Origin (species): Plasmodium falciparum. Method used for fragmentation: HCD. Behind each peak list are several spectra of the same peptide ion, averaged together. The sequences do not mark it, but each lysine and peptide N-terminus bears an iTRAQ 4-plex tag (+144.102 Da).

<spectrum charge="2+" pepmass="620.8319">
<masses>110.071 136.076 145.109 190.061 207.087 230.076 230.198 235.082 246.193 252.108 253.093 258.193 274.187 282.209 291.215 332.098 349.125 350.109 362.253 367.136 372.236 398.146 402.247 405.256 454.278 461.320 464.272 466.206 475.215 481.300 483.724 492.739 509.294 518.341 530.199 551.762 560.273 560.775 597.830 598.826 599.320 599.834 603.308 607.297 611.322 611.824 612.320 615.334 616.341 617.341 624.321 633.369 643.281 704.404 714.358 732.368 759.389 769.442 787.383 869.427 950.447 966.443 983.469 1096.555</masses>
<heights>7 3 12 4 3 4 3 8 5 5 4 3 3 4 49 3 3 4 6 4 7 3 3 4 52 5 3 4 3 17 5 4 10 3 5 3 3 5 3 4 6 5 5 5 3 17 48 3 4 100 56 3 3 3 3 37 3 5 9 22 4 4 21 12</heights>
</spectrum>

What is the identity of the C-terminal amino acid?
K, lysine.

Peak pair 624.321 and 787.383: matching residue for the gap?
They sit 163.062 apart, and that matches tyrosine (Y) (residue mass 163.063).

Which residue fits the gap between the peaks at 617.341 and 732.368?
The residue mass of aspartate (D) is 115.027, which matches the gap of 115.027.

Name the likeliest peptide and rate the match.
INHDYYK
Reliability: 99%

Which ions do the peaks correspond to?
110.071: imm(H); 136.076: imm(Y); 145.109: cleaved tag; 230.198: a1; 252.108: internal NH; 253.093: internal HD; 258.193: b1; 274.187: y1-NH3; 291.215: y1; 367.136: internal NHD; 372.236: b2; 454.278: y2; 481.300: a3; 483.724: y6-NH3^2; 509.294: b3; 530.199: internal NHDY; 607.297: b4-NH3; 611.824: precursor-H2O^2; 612.320: precursor-NH3^2; 617.341: y3; 624.321: b4; 714.358: y4-H2O; 732.368: y4; 759.389: a5; 787.383: b5; 869.427: y5; 950.447: b6; 966.443: y6-NH3; 983.469: y6